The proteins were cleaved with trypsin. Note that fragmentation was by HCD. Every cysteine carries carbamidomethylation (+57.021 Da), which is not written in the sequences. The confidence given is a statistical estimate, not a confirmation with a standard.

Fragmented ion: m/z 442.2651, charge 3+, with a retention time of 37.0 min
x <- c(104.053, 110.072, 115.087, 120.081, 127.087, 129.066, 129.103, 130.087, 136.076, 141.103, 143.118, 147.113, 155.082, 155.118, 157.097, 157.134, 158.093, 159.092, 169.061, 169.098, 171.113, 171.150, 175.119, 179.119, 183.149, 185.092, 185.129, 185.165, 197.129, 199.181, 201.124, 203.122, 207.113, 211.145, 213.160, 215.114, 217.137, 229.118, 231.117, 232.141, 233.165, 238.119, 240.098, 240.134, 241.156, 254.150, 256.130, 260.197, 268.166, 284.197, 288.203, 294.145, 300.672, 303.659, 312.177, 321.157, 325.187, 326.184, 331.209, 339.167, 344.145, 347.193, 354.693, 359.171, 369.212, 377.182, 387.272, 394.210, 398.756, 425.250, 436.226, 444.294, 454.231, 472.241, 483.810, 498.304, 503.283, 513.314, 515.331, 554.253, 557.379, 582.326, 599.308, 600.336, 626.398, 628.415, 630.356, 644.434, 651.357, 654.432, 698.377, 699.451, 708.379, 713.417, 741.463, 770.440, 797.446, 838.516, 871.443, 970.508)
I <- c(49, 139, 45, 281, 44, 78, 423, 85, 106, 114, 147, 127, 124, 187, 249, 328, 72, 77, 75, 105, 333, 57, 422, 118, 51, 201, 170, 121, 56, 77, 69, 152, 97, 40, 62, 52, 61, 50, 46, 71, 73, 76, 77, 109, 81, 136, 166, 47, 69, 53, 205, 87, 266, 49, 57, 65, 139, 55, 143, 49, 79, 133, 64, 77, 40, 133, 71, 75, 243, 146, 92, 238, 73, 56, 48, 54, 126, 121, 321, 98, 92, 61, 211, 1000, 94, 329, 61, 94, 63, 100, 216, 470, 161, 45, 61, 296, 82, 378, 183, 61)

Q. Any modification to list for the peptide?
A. No, there is none to report.

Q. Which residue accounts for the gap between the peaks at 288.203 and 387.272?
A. A residue mass of 99.068, that of valine (V), matches the observed gap of 99.069.

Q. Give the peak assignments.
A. y1 175.119; y2 288.203; y3 387.272; y5 557.379; y6 654.432; y8^2+ 398.756; y1-NH3 158.093; b2-H2O 169.098; AAP internal 240.134; PGL internal 268.166; imm(W) 159.092

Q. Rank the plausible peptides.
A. VSWRAAPGLVLR 0.98

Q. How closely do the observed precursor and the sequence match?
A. Taking 442.2665 as the calculated m/z, the error equals -3.1 ppm.

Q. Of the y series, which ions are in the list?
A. y1, y2, y3, y5, y6 and y8.

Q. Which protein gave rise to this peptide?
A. Collagen alpha-1(XII) chain (col12a1a, A0AB32TBL0, Danio rerio), residues 738 to 749.

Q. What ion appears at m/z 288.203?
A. m/z 288.203 is assigned as y2, that is, the last 2 residues (LR), charge 1+.